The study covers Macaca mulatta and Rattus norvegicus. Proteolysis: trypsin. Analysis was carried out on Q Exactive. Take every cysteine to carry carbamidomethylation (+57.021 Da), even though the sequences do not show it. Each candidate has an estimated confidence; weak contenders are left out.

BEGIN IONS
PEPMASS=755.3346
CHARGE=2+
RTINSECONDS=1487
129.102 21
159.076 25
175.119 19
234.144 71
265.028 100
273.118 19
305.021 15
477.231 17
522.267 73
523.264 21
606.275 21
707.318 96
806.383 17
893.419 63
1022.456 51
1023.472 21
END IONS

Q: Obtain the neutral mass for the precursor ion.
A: Neutral mass: 1508.655 Da; formula: (m/z − 1.00728) × 2.

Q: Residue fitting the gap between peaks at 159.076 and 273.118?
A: Observed difference: 114.042. Matching residue: asparagine (N). Residue mass: 114.043.

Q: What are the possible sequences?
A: {"TGNSQESVTEQDSK": "99%"}

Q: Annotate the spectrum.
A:
  129.102 y1-H2O
  159.076 b2
  234.144 y2
  273.118 b3
  477.231 y4
  606.275 y5
  707.318 y6
  806.383 y7
  893.419 y8
  1022.456 y9

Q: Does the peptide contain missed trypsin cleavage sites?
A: Zero missed sites.

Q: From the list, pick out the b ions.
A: b2 and b3.

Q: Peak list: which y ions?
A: y2, y4, y5, y6, y7, y8 and y9.